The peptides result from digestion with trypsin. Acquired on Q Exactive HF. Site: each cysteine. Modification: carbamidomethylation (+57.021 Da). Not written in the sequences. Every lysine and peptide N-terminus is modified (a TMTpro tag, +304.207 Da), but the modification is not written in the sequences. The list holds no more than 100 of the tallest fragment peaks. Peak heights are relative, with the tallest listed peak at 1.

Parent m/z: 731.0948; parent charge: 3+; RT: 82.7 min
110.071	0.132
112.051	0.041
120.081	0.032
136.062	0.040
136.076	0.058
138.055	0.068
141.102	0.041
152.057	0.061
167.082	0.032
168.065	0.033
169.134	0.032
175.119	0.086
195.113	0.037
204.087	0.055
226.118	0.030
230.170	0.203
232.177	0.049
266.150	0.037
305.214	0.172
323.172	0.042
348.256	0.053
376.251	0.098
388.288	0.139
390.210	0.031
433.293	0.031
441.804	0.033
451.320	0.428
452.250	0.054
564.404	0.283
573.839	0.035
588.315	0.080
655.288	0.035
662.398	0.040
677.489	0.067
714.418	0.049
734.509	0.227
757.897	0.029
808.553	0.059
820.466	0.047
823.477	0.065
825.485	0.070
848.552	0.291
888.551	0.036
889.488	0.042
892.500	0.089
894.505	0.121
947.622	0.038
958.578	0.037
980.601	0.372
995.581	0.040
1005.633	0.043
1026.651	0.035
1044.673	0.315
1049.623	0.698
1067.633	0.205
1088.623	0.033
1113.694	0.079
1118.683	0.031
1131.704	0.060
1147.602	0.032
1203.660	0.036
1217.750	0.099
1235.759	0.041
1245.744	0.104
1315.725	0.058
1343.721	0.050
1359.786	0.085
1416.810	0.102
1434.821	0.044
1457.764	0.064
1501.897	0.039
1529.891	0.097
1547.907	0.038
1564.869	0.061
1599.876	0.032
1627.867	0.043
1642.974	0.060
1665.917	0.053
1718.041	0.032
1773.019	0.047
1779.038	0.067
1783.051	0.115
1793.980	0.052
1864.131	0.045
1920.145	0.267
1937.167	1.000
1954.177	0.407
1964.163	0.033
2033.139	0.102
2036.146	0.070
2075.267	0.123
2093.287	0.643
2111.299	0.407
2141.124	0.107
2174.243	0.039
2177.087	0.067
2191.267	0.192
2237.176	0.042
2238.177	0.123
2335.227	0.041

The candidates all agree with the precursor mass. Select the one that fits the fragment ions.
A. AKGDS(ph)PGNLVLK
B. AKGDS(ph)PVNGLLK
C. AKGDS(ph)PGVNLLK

Chosen: B (AKGDS(ph)PVNGLLK). Compare the matched b and y ions: 10 for A, 16 for B and 12 for C.

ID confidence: high
What each peak is: 305.214 whole tag, 348.256 a1, 376.251 b1, 433.293 b3++, 451.320 y1, 564.404 y2, 573.839 b6-H3PO4++, 677.489 y3, 734.509 y4, 757.897 b9++, 808.553 b2, 848.552 y5, 947.622 y6, 980.601 b4, 1044.673 y7, 1049.623 b5-H3PO4, 1113.694 y8-H3PO4, 1147.602 b5, 1245.744 b7-H3PO4, 1315.725 a7, 1343.721 b7, 1359.786 b8-H3PO4, 1416.810 b9-H3PO4, 1457.764 b8, 1529.891 b10-H3PO4, 1599.876 a10, 1627.867 b10, 1642.974 b11-H3PO4, 1718.041 y11-H3PO4, 2191.267 precursor